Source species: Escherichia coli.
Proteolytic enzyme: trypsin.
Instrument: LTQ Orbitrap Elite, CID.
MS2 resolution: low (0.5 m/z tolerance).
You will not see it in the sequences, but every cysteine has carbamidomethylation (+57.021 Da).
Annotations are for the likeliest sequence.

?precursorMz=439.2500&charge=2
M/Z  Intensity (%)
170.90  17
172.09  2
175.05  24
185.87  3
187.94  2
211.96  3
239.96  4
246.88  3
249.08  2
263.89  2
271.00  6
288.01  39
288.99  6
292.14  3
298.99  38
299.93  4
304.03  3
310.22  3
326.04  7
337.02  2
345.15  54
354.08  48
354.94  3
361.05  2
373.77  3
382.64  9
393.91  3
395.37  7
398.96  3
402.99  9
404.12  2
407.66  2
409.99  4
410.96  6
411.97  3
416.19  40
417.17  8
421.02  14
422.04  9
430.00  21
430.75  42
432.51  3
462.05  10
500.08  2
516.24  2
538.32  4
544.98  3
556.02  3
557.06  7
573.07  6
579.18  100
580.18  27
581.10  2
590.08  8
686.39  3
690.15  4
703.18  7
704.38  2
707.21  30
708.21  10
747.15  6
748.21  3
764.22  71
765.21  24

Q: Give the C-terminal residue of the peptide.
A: R = arginine.

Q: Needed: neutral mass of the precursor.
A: 876.485 Da [(m/z − 1.00728) × 2].

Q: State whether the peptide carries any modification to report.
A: No modifications to list.

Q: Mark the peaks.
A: 579.18 -> y4, 764.22 -> y6, 354.08 -> y5^2, 416.19 -> y3, 288.01 -> y2, 298.99 -> b3, 707.21 -> y5, 580.18 -> y4 M+1, 765.21 -> y6 M+1, 175.05 -> y1, 430.00 -> p-H2O^2, 170.90 -> b2, 708.21 -> y5 M+1, 462.05 -> b4, 382.64 -> y6^2, 590.08 -> b5, 417.17 -> y3 M+1, 703.18 -> b6, 573.07 -> b5-NH3, 690.15 -> y5-NH3

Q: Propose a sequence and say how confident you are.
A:
1) IGQYQLR: 99%

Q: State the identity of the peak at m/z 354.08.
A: That's y5^2 at m/z 354.08, in other words the last 5 residues (QYQLR), charge 2+.

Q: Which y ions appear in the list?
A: y1, y2, y3, y4, y5 and y6.